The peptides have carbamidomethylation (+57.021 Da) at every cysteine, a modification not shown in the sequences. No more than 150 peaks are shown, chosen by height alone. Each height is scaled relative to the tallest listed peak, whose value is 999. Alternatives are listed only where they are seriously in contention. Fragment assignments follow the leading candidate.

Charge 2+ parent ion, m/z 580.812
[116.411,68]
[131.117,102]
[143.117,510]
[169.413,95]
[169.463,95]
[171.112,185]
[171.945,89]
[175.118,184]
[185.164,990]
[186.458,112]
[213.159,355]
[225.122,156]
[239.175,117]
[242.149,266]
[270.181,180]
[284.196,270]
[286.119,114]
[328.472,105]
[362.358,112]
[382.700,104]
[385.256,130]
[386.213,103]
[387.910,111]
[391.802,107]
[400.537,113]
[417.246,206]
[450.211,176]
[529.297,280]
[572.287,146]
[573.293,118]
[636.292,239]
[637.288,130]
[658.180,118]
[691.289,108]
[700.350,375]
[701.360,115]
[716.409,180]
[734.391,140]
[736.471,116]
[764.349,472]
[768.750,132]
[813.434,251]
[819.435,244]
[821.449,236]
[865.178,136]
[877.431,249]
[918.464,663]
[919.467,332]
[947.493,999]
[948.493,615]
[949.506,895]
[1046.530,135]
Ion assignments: 175.118 -> y1 +R, 450.211 -> y3 +QM[+15.9949], 636.292 -> y4 +W, 764.349 -> y5 +Q, 877.431 -> y6 +I, 171.112 -> b2 +LG, 284.196 -> b3 +L, 386.213 -> y3-CH4SO, 700.350 -> y5-CH4SO, 813.434 -> y6-CH4SO, 143.117 -> a2, 701.360 -> y5-CH4SO M+1
Ranked matches:
- LGLIQWQM[+15.9949]R, firm, 99%
Modifications: oxidation on M8; Theoretical neutral mass: 1159.6172 Da; Matched intensity: 25%; Cleavages seen: 6 of 8; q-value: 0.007; Protein: Nitrilase/cyanide hydratase and apolipoprotein N-acyltransferase (Fjoh_0869, A5FLL0); Protein positions: 240-248; Species: Flavobacterium johnsoniae; Neutral mass: 1159.609 Da
Looks chimeric with: LQSDWILER [z=2] - 242.149 -> b2, 417.246 -> y3, 716.409 -> y5, 918.464 -> y7, 1046.530 -> y8

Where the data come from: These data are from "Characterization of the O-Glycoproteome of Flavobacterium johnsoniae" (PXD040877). Species of origin: Flavobacterium johnsoniae UW101. Sample conditions: strain: UW101; extract: SDS-PAGE gel bands, trypsin digest. The protein sample was treated with trypsin for digestion. Instrument for these spectra: Orbitrap Fusion Lumos.